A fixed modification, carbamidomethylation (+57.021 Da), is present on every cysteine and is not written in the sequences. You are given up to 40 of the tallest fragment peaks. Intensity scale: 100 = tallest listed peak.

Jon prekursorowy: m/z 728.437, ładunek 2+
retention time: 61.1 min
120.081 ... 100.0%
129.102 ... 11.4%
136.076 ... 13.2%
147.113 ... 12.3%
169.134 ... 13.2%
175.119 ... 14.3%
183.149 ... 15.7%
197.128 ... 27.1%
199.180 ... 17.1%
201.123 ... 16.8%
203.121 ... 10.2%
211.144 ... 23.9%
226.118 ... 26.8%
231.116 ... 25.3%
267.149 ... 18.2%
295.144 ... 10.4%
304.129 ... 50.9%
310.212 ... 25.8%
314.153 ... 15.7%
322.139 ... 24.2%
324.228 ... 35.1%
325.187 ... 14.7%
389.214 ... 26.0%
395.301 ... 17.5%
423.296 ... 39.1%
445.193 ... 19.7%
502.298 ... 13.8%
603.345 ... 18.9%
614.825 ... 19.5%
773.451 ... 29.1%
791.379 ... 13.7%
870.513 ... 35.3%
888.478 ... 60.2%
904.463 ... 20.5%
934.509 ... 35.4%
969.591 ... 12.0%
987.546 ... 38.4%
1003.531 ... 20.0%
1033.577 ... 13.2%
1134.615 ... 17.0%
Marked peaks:
129.102  y1-H2O
147.113  y1
169.134  a2
197.128  b2
310.212  b3
395.301  a4
423.296  b4
870.513  y8-CH4SO
934.509  y8
1033.577  y9
Peptide: VPIIVPVM(+15.99)M(+15.99)LAIK [90%]
Formula: C68H122N14O16S2
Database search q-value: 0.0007
Protein match: AP-3 complex subunit beta-1 (Ap3b1, Q9Z1T1)
Measured neutral mass: 1454.859 Da
Order taken from the database: V1-P2, P6-I12

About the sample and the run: The sample under study is from Mus musculus. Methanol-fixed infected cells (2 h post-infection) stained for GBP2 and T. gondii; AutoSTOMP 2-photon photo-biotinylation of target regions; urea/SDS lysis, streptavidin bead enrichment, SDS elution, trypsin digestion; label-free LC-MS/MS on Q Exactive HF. The enzyme used for digestion was trypsin. Acquired on Q Exactive HF with HCD.